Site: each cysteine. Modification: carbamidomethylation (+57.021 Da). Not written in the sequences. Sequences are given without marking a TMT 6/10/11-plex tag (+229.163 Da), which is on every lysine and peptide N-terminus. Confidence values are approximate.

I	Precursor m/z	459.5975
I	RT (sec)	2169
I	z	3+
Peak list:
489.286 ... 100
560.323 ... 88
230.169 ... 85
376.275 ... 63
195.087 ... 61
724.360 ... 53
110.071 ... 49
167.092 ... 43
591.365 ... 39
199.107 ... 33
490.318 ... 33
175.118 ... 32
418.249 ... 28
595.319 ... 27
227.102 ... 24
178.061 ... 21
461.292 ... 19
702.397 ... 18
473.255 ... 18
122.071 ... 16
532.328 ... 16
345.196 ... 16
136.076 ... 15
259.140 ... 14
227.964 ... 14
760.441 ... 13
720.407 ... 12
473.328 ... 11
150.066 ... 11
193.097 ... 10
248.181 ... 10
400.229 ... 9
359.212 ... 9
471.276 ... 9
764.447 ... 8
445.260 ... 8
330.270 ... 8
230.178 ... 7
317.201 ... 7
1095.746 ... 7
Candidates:
* STAAPETNK - very high
PTMs: only the fixed ones; Elemental formula: C53[13C]8H103N13[15N]2O20; Calculated mass: 1375.7713 Da; Mass error: -0.4 ppm; Explained intensity: 50%; Bonds covered: 8 of 8; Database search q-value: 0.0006; Protein match: Glutaredoxin domain-containing cysteine-rich protein CG12206 (CG12206, Q9W4S1); Protein positions: 95-103; Taxon: Drosophila melanogaster; Residues whose order the peaks leave open: none
Identified fragments: y1 = 376.275; y2 = 490.318; y3 = 591.365; y4 = 720.407; b1 = 317.201; b2 = 418.249; b3 = 489.286; b4 = 560.323; y4-18 = 702.397; y5-18^2 = 400.229; b3-18 = 471.276; a3 = 461.292; a4 = 532.328; cleaved tag = 230.169

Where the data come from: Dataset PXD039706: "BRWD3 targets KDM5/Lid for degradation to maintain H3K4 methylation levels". Sample source (organism): Drosophila melanogaster. Sample conditions: material: embryos; time: 18-24 h after egg laying; extract: anti-HA immunoprecipitation; mixed conditions: BRWD3-HA IP and Oregon-R control IP, 3 replicates each. Proteins were digested with trypsin. For these measurements the instrument was Orbitrap Fusion and fragmentation was done by HCD.